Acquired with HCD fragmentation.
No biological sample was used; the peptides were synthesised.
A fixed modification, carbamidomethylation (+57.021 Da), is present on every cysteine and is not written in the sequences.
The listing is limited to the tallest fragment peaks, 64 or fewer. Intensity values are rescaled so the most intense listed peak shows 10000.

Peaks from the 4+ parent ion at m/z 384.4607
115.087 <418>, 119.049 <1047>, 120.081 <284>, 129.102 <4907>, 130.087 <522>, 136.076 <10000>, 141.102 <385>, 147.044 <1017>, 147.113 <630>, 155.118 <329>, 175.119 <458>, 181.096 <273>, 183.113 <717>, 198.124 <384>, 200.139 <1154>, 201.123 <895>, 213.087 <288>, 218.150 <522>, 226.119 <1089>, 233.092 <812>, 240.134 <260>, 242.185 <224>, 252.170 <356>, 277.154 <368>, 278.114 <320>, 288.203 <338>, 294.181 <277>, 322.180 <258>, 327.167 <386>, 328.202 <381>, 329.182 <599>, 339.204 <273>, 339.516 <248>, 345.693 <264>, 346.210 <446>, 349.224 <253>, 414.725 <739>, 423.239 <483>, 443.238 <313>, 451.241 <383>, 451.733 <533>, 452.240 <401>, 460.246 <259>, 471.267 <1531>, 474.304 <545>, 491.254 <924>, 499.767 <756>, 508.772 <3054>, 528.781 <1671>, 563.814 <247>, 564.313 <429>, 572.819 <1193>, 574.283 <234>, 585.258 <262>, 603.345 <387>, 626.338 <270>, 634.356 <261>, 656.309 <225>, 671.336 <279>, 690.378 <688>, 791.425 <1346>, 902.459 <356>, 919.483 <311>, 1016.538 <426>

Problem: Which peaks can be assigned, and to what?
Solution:
ion	m/z
y1-H2O	129.102
y1-NH3	130.087
Y immonium	136.076
y1	147.113
int(PQ-CO)	198.124
y2-H2O	200.139
y2-NH3	201.123
y2	218.150
int(PQ)	226.119
int(LK)	242.185
b2	278.114
int(PQT)	327.167
y3-NH3	329.182
y9^3	339.516
y6^2	345.693
y3	346.210
y8-H2O^2	451.241
y8-NH3^2	451.733
y8^2	460.246
y4	474.304
y9-H2O^2	499.767
y9^2	508.772
y10-H2O^2	563.814
y10^2	572.819
y5	603.345
int(PQTSEK)	671.336
y6	690.378
y7	791.425
y8-NH3	902.459
y8	919.483
y9	1016.538

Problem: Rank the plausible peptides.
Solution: YNLKPQTSEKQAK 0.99

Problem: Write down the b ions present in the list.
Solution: b2.

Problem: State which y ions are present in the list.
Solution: y1, y2, y3, y4, y5, y6, y7, y8, y9 and y10.

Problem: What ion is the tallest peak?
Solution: The peak at m/z 136.076 belongs to Y immonium, i.e. the immonium ion of tyrosine.

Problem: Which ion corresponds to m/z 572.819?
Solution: m/z 572.819 represents y10^2, namely the last 10 residues (KPQTSEKQAK), charge 2+.